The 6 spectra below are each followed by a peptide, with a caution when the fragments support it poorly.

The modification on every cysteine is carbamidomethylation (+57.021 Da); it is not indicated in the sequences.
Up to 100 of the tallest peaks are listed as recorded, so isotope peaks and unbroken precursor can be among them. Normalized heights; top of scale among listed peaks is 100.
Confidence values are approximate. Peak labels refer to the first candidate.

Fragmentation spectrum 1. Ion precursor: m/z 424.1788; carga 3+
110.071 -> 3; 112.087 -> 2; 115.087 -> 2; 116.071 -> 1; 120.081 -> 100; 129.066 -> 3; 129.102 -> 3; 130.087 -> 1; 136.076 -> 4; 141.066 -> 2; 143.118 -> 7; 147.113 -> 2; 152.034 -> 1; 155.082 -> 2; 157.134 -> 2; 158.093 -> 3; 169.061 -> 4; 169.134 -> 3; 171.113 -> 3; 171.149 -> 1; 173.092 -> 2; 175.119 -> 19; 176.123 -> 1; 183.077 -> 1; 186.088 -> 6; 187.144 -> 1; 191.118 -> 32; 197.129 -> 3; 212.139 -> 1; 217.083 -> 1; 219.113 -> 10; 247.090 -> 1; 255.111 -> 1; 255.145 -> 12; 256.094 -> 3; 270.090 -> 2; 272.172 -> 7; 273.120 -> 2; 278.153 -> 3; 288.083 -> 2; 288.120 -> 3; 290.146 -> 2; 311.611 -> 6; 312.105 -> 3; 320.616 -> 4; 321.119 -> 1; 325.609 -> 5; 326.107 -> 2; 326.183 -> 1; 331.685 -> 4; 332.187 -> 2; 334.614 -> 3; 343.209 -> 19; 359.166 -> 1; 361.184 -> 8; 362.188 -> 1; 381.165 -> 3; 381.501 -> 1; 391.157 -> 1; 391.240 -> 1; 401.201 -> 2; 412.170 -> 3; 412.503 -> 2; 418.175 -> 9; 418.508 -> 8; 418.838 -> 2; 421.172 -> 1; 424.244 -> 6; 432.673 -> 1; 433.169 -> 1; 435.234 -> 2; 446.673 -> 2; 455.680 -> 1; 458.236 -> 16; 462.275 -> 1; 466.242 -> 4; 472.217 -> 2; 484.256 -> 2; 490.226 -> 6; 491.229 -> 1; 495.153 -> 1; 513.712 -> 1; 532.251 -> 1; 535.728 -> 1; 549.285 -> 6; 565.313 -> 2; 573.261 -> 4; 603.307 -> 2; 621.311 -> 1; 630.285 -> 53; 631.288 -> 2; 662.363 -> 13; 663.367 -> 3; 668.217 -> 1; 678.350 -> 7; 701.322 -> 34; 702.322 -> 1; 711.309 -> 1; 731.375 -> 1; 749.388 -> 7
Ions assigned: 175.119: y1, 290.146: y2, 361.184: y3, 490.226: y4, 603.307: y5, 421.172: y7²⁺, 535.728: y9²⁺, 381.165: y10³⁺, 668.217: b6, 158.093: y1-NH3, 273.120: y2-NH3, 472.217: y4-H2O, 412.170: y7-H2O²⁺, 183.077: b2-H2O, 173.092: a2, 418.175: p-H2O³⁺, 112.087: immonium R-NH3, 176.123: y1+i, 362.188: y3+i, 381.501: y10³⁺+i, 418.508: p-H2O³⁺+i, 491.229: y4+i
Putative IDs:
#1 EATQAEIEADR plus a calcium ion in place of two protons (+37.947 Da), site not determined: low
Precursor neutral mass: 1269.515 Da

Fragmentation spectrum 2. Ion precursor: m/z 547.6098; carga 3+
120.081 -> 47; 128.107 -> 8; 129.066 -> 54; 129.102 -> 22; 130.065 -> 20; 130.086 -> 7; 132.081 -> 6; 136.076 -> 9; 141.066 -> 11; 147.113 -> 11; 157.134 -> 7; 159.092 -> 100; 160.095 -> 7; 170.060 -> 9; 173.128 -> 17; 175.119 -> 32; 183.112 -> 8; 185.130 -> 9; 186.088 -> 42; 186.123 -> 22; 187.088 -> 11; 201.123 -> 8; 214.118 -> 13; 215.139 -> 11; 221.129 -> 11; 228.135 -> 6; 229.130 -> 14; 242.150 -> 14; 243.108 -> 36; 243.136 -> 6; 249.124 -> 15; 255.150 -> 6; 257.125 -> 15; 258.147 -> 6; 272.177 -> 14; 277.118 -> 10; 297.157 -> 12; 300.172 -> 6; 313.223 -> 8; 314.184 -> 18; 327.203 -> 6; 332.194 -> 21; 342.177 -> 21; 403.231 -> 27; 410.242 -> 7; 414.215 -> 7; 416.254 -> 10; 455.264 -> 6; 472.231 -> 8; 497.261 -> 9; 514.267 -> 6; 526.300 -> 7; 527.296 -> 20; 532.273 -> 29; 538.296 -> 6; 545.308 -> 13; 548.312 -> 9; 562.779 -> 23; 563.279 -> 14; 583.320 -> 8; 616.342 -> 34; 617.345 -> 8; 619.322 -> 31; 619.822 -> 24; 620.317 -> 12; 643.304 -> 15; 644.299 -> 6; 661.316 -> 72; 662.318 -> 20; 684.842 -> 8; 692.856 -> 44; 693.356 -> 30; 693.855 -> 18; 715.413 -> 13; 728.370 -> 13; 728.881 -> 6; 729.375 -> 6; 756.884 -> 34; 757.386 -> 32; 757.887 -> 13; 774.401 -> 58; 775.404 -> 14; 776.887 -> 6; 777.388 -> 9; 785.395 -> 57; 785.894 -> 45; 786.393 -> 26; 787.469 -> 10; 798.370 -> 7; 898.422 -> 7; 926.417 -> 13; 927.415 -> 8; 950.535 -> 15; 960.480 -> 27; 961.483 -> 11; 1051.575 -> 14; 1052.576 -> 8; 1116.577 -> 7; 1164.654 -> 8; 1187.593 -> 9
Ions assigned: nothing assigned
Putative IDs: unassigned
Precursor neutral mass: 1639.808 Da

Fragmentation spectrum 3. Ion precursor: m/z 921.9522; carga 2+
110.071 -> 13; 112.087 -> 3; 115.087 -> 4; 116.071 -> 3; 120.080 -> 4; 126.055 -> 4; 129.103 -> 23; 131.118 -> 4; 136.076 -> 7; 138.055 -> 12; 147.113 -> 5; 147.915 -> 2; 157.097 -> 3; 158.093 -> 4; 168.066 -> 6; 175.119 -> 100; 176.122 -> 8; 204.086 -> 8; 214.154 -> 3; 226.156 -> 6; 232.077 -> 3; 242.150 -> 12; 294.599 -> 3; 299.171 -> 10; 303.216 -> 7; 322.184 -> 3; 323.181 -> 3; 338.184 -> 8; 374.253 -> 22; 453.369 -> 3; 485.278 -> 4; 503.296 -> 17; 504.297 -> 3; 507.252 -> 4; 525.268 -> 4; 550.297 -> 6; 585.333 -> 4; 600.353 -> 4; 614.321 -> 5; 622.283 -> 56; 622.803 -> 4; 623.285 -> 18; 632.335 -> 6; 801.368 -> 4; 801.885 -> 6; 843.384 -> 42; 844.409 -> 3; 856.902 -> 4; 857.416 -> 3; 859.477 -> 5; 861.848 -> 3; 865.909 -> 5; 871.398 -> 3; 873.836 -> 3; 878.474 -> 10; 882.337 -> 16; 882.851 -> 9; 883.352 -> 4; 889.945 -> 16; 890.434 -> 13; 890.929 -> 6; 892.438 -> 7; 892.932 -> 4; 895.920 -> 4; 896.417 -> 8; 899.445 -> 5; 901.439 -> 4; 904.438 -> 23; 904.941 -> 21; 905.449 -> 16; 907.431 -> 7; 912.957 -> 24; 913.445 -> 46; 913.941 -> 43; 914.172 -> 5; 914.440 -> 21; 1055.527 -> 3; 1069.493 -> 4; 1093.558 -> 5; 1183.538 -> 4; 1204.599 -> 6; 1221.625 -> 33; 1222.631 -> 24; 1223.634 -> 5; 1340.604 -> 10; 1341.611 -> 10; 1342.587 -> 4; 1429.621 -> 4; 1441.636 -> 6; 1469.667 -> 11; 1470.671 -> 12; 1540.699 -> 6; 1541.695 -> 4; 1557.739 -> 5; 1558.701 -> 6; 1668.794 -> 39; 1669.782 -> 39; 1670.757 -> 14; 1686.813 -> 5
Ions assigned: 175.119: y1, 303.216: y2, 374.253: y3, 503.296: y4, 632.335: y5, 859.477: y7, 1093.558: y9, 1221.625: y10, 801.368: y14²⁺, 242.150: b2, 299.171: b3, 485.278: b5, 622.283: b6, 1340.604: b12, 1469.667: b13, 1540.699: b14, 1668.794: b15, 158.093: y1-NH3, 614.321: y5-H2O, 1204.599: y10-NH3, 856.902: y15-NH3²⁺, 214.154: a2, 912.957: p-H2O²⁺, 913.445: p-NH3²⁺, 129.103: GV-CO internal, 157.097: GV internal, 112.087: immonium R-NH3, 120.080: immonium F, 176.122: y1+i, 504.297: y4+i, 623.285: b6+i, 913.941: p-NH3²⁺+i, 914.440: p-NH3²⁺+2i, 1222.631: y10+i, 1223.634: y10+2i, 1341.611: b12+i, 1470.671: b13+i, 1541.695: b14+i
Putative IDs:
#1 LQGVSDQSFQVEEAKR and a sodium ion in place of a proton (+21.982 Da), position not fixed by the fragments: high
Precursor neutral mass: 1841.890 Da

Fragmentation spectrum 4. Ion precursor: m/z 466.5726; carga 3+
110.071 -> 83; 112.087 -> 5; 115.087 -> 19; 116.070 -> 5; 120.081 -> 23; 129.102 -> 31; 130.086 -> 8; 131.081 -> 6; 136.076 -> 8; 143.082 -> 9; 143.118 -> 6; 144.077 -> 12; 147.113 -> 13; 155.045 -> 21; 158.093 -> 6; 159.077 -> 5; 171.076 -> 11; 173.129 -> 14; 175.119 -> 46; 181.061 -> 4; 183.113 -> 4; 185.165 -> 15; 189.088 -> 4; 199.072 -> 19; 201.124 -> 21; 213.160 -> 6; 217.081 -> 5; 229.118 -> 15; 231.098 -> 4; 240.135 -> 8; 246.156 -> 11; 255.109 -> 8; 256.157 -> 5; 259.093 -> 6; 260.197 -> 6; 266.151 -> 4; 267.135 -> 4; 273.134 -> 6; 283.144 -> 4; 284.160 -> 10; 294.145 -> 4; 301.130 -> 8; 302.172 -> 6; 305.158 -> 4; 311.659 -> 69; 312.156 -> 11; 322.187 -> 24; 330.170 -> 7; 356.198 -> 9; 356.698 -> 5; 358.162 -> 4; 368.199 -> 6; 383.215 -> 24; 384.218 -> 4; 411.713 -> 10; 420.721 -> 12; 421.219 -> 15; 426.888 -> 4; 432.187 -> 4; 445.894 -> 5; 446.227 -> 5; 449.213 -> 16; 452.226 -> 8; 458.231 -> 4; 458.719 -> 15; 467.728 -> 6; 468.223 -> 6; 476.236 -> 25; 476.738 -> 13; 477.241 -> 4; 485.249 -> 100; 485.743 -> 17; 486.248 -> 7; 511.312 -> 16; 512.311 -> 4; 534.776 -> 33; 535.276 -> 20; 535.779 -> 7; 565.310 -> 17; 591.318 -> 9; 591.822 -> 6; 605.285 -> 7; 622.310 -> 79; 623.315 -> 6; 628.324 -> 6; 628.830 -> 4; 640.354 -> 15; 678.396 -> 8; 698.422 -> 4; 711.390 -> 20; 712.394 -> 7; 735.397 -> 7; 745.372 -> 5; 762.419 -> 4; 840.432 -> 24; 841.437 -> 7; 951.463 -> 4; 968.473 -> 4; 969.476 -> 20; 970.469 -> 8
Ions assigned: 175.119: y1, 246.156: y2, 383.215: y3, 511.312: y4, 256.157: y4²⁺, 640.354: y5, 711.390: y6, 356.198: y6²⁺, 840.432: y7, 420.721: y7²⁺, 969.476: y8, 534.776: y9²⁺, 591.318: y10²⁺, 217.081: b2, 330.170: b3, 158.093: y1-NH3, 411.713: y7-H2O²⁺, 951.463: y8-H2O, 476.236: y8-H2O²⁺, 199.072: b2-H2O, 312.156: b3-H2O, 189.088: a2, 302.172: a3, 173.129: SL-CO internal, 183.113: SL-H2O internal, 185.165: LV-CO internal, 201.124: SL internal, 213.160: LV internal, 229.118: VE internal, 231.098: EE-CO internal, 259.093: EE internal, 358.162: VEE internal, 110.071: immonium H, 112.087: immonium R-NH3, 356.698: y6²⁺+i, 384.218: y3+i, 476.738: y8-H2O²⁺+i, 477.241: y8-H2O²⁺+2i, 512.311: y4+i, 535.276: y9²⁺+i, 535.779: y9²⁺+2i, 591.822: y10²⁺+i, 712.394: y6+i, 841.437: y7+i
Putative IDs:
#1 [+27.9949]-TSLVEEAEKHAR: low
#2 TS[+27.9949]LVEEAEKHAR: very low
#3 T[+27.9949]SLVEEAEKHAR: very low
Positional isomers that this scan does not fully resolve.
Precursor neutral mass: 1396.696 Da

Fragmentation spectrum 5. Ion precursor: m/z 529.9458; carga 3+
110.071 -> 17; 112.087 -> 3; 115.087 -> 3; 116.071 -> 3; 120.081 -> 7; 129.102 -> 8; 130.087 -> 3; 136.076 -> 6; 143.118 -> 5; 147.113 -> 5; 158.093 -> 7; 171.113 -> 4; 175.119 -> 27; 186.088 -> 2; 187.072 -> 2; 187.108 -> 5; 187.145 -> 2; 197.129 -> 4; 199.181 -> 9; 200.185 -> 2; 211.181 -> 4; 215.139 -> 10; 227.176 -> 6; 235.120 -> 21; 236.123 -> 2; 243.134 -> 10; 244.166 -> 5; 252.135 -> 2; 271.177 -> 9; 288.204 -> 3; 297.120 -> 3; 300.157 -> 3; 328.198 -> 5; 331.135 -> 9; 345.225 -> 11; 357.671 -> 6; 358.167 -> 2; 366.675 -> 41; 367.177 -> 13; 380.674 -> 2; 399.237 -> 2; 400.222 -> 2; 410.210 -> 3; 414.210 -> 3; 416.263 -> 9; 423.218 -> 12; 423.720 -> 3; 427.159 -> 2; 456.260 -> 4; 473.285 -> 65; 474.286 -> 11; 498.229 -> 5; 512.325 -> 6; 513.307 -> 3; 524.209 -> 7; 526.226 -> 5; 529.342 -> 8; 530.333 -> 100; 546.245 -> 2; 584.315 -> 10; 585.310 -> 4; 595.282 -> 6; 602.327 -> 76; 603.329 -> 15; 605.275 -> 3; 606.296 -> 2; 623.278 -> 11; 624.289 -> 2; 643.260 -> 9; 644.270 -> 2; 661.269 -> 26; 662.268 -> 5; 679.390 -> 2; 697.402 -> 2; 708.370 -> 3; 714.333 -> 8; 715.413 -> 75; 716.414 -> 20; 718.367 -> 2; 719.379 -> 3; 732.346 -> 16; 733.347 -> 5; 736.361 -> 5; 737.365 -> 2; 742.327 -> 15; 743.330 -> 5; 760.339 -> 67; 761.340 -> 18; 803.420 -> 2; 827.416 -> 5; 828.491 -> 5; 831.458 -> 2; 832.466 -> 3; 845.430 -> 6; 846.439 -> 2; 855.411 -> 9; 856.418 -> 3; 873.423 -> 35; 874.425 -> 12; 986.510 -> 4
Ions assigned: 175.119: y1, 288.204: y2, 345.225: y3, 416.263: y4, 473.285: y5, 602.327: y6, 715.413: y7, 828.491: y8, 235.120: b2, 546.245: b5, 661.269: b6, 331.135: b6²⁺, 760.339: b7, 380.674: b7²⁺, 873.423: b8, 986.510: b9, 158.093: y1-NH3, 271.177: y2-NH3, 328.198: y3-NH3, 399.237: y4-NH3, 456.260: y5-NH3, 584.315: y6-H2O, 697.402: y7-H2O, 643.260: b6-H2O, 742.327: b7-H2O, 855.411: b8-H2O, 732.346: a7, 845.430: a8, 143.118: GL-CO internal, 171.113: GL internal, 186.088: GAG internal, 187.072: EG internal, 199.181: IL-CO internal, 215.139: LE-CO internal, 227.176: IL internal, 243.134: LE internal, 300.157: LEG internal, 427.159: SAH[+15.9949]D internal, 524.209: PSAH[+15.9949]D internal, 623.278: PSAH[+15.9949]DV internal, 110.071: immonium H, 112.087: immonium R-NH3, 200.185: IL-CO internal+i, 236.123: b2+i, 474.286: y5+i, 603.329: y6+i, 644.270: b6-H2O+i, 662.268: b6+i, 716.414: y7+i, 733.347: a7+i, 743.330: b7-H2O+i, 761.340: b7+i, 846.439: a8+i, 856.418: b8-H2O+i, 874.425: b8+i
Putative IDs:
#1 HPSAH[+15.9949]DVILEGAGLR: moderate
Precursor neutral mass: 1586.816 Da

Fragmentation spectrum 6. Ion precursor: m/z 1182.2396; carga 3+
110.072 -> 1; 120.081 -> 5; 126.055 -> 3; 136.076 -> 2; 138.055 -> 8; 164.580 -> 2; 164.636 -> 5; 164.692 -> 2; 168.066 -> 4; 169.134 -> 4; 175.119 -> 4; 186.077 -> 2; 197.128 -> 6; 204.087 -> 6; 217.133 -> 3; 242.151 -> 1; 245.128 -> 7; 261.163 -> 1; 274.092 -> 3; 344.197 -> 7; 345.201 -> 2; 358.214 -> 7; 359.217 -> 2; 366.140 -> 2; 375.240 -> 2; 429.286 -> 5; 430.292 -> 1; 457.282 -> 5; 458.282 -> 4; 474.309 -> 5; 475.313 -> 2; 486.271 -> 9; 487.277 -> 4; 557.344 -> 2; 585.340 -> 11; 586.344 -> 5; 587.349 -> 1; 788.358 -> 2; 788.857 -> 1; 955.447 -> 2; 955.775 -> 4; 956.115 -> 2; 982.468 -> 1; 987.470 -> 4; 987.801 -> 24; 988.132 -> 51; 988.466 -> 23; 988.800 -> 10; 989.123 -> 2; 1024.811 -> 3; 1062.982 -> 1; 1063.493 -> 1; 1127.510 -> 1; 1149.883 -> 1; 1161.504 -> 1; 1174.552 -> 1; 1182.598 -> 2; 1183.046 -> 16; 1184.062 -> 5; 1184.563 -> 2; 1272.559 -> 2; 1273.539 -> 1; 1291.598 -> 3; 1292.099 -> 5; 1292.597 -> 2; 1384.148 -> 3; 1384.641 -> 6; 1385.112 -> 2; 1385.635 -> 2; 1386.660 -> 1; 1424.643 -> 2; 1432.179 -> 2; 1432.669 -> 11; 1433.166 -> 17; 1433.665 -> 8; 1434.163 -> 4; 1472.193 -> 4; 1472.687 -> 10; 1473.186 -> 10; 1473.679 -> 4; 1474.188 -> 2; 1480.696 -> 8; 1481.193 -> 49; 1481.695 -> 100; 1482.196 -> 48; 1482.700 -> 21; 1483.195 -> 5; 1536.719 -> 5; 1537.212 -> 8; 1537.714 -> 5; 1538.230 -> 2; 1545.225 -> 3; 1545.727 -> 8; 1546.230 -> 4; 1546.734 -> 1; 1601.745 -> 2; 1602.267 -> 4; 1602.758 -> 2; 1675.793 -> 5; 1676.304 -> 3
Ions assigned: 175.119: y1, 1272.559: y11, 788.358: y13²⁺, 1062.982: y18²⁺, 1432.179: y25²⁺, 1480.696: y26²⁺, 197.128: b2, 344.197: b3, 457.282: b4, 585.340: b5, 1174.552: y20-H2O²⁺, 1472.193: y26-NH3²⁺, 169.134: a2, 429.286: a4, 557.344: a5, 120.081: immonium F, 136.076: immonium Y, 345.201: b3+i, 430.292: a4+i, 586.344: b5+i, 587.349: b5+2i, 788.857: y13²⁺+i, 1063.493: y18²⁺+i, 1472.687: y26-NH3²⁺+i, 1473.186: y26-NH3²⁺+2i, 1473.679: y26-NH3²⁺+3i
Putative IDs:
#1 VPFLQPPGQSQLQASYVEFRPSQ[+0.9840]GCSPGYYR: low
Precursor neutral mass: 3543.697 Da

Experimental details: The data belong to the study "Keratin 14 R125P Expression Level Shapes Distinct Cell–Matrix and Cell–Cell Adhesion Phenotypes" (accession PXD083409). The sample originates from Homo sapiens. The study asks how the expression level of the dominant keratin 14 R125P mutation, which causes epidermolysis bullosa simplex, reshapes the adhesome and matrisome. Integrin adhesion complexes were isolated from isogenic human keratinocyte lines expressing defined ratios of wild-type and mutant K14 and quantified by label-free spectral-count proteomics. Recorded for this sample: material: integrin adhesion complexes from keratinocytes; time: 72 h culture; extract: DTBP-crosslinked integrin adhesion complex isolation, in-gel trypsin digestion. Protease used: trypsin. Instrument | Q Exactive HF.